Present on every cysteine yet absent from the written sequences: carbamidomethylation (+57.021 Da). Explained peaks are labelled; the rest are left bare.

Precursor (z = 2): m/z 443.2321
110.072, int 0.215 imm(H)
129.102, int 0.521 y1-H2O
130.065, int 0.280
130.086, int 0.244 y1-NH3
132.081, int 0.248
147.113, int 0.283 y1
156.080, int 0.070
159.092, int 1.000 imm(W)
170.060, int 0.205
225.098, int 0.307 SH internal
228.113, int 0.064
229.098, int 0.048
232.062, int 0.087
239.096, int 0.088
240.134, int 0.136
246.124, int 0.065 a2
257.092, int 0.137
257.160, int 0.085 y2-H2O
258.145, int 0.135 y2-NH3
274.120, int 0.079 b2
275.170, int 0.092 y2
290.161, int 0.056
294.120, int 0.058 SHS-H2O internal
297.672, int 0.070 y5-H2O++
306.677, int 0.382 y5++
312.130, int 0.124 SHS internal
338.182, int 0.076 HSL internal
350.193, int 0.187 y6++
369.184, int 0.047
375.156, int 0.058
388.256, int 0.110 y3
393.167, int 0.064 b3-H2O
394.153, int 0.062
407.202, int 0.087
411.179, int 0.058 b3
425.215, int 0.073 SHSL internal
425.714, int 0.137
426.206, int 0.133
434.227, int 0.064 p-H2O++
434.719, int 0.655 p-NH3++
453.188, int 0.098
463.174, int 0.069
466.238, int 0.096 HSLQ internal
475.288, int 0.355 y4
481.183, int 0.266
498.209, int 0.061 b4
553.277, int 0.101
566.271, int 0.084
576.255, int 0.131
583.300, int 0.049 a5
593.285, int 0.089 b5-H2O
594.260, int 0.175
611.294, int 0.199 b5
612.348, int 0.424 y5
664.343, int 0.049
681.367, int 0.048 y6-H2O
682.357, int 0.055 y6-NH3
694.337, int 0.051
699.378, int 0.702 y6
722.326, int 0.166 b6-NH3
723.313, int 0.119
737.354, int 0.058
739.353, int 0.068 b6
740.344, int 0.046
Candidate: WSHSLQK - very strong
Modified residues: none
Precursor mass error: -0.9 ppm
Share of listed intensity explained: 69%
Taxon: Homo sapiens
Measured neutral mass: 884.450 Da
Residues the ladder does not order: none

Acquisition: The sample derives from Homo sapiens. The sample was digested using trypsin. The technique used to fragment the peptides was HCD.